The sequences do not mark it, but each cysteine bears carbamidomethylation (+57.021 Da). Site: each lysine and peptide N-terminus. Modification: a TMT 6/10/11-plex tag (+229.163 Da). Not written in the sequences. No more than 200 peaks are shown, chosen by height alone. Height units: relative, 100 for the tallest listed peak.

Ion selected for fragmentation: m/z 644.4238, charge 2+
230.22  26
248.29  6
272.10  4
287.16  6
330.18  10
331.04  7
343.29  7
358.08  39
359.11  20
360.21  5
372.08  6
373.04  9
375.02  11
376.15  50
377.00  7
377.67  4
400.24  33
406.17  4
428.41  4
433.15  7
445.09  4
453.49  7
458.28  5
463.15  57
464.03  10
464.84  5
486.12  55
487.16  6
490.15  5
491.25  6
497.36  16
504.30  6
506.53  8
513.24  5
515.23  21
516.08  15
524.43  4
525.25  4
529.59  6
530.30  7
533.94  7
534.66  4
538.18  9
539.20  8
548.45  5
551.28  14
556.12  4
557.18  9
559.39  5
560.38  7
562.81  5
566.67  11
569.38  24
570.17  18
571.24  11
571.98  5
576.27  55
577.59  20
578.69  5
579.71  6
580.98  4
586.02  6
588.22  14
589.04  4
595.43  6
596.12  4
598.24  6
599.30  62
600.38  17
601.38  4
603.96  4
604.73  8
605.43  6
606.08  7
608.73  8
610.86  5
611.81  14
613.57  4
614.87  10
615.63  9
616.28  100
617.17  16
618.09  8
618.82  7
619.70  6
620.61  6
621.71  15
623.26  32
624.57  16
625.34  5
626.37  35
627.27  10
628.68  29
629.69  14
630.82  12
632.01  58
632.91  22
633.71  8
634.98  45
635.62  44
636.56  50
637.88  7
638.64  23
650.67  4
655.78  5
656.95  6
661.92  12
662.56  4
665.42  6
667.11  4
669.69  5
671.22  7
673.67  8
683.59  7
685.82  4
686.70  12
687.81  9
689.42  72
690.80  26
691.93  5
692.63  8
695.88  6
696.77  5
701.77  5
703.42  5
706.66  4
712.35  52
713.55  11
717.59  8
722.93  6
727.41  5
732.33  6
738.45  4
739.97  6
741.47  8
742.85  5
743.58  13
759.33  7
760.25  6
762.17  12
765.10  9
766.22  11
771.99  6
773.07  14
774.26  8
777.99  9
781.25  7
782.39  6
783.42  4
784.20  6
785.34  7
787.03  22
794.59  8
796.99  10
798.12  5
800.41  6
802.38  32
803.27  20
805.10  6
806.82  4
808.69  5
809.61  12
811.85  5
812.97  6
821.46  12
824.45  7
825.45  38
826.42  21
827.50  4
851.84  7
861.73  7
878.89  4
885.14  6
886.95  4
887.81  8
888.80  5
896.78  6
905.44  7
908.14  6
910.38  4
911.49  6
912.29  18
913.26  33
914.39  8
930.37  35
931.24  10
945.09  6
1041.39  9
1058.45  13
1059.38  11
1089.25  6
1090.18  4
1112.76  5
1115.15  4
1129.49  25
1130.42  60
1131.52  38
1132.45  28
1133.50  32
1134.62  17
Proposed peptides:
#1 QQLLLSK	98%
Modified residues: only the fixed ones | Chemical formula: C53[13C]8H108N12[15N]2O15 | Monoisotopic mass: 1286.8328 Da | Mass error: +0.2 ppm | Explained intensity: 26% | Bond coverage: 6 of 6 | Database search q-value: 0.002 | Precursor neutral mass: 1286.833 Da
Fragment annotation: y(1) +K 376.15; y(2) +S 463.15; y(3) +L 576.27; y(4) +L 689.42; y(5) +L 802.38; y(6) +Q 930.37; b(1) +Q 358.08; b(2) +Q 486.12; b(3) +L 599.30; b(4) +L 712.35; b(5) +L 825.45; a(1) 330.18; parent-H2O++ 634.98; y(1) isotope 377.00; y(2) isotope 464.03; b(2) isotope 487.16; b(3) isotope 600.38; y(5) isotope 803.27; b(5) isotope 826.42; y(6) isotope 931.24

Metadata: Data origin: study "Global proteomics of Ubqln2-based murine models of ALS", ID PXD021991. Organisms in this study: Homo sapiens and Mus musculus. Experimental condition: material: hippocampus; tmt channels: Ubqln2 knockout and wild type littermates mixed; method: TMT10-plex SPS-MS3, Orbitrap Fusion; fraction: 6. The protease used was trypsin. Fragmented by CID. Fragment masses are of low resolution, good to about 0.5 m/z.